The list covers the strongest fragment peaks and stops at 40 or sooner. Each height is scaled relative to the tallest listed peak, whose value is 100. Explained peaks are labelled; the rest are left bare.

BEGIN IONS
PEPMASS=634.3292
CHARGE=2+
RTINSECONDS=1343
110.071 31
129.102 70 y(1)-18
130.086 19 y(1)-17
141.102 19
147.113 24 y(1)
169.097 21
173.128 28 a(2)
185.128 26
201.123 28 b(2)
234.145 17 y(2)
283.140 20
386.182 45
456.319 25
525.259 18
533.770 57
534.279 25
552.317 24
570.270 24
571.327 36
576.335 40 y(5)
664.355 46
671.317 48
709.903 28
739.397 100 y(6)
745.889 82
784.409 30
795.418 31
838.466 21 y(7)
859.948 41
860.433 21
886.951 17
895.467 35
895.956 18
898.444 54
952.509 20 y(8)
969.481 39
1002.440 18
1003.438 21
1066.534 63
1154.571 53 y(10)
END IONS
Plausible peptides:
- ISDNVYTQLSK, 0.99
Calculated monoisotopic mass: 1266.6456 Da | Precursor mass error: -1.4 ppm | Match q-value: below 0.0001 | Precursor neutral mass: 1266.644 Da
Probable second peptide in the scan: TTPANLTYMTR/2 at m/z 634.82, with 570.270 is y(4) | 671.317 is y(5) | 898.444 is y(7) | 969.481 is y(8) | 1066.534 is y(9)

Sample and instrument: Derived from Akkermansia muciniphila ATCC BAA-835. Conditions of this sample: strain: MucT (ATCC BAA-835); material: cells; medium: basal medium; treatment: vehicle control; time: 21 h. The proteins were cleaved with trypsin. Mass spectrometer Orbitrap Exploris 480, fragmentation HCD.